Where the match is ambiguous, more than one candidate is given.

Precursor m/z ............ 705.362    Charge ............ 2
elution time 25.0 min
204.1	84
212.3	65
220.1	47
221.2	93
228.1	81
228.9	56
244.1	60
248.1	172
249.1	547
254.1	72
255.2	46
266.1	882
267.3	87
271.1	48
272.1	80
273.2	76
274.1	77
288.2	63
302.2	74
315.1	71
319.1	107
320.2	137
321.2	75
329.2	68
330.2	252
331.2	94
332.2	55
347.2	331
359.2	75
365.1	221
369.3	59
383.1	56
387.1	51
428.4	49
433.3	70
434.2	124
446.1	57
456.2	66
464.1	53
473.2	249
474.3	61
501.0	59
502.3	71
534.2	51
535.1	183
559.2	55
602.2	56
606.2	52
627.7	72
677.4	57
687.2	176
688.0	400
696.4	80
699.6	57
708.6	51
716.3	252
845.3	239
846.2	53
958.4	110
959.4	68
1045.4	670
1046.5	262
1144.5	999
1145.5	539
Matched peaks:
288.2 → y2
359.2 → y3
473.2 → y4
602.2 → y5
716.3 → y6
845.3 → y7
958.4 → y8
1045.4 → y9
1144.5 → y10
266.1 → b2
365.1 → b3
271.1 → y2-NH3
456.2 → y4-NH3
248.1 → b2-H2O
249.1 → b2-NH3
347.2 → b3-H2O
434.2 → b4-H2O
677.4 → b6-NH3
696.4 → p-H2O^2+
474.3 → y4 isotope
846.2 → y7 isotope
959.4 → y8 isotope
1046.5 → y9 isotope
1145.5 → y10 isotope
Possible identities:
  HQVSLENENALR, probability 0.99
Chemical formula: C58H96N20O21 | Monoisotopic mass: 1408.7059 Da | Bonds covered: 9 of 11 | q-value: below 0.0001 | Organism: Bacillus subtilis | Residues whose order the peaks leave open: H1-Q2, L11-R12

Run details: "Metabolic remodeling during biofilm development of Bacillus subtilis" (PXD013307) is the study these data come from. Species sampled: Bacillus subtilis subsp. subtilis NCIB 3610 = ATCC 6051 = DSM 10. The sample: strain: NCIB 3610; material: pellicle biofilm cells; time: 28 h. Cleaved with trypsin. Note that fragmentation was by HCD. Low-resolution MS/MS; allow 0.5 m/z on fragment masses.